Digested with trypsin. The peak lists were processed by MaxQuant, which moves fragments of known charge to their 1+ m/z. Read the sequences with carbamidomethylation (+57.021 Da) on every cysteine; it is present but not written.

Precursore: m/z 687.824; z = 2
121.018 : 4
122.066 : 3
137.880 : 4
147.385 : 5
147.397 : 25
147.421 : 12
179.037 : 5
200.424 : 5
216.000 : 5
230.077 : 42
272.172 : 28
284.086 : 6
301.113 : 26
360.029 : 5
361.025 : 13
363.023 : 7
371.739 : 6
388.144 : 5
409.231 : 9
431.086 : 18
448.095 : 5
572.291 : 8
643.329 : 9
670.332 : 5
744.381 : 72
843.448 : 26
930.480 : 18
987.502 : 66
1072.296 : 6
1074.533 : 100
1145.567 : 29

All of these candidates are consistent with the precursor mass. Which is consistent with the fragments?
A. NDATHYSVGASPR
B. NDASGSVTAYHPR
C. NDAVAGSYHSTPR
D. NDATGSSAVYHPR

Answer: B
Matched b and y ions: 5 for A, 13 for B, 5 for C and 7 for D.

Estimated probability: 99%
Peak assignments: [(230.077, "b2+"), (272.172, "y2+"), (284.086, "b3-NH3+"), (301.113, "b3+"), (388.144, "b4+"), (409.231, "y3+"), (572.291, "y4+"), (643.329, "y5+"), (744.381, "y6+"), (843.448, "y7+"), (930.480, "y8+"), (987.502, "y9+"), (1074.533, "y10+"), (1145.567, "y11+")]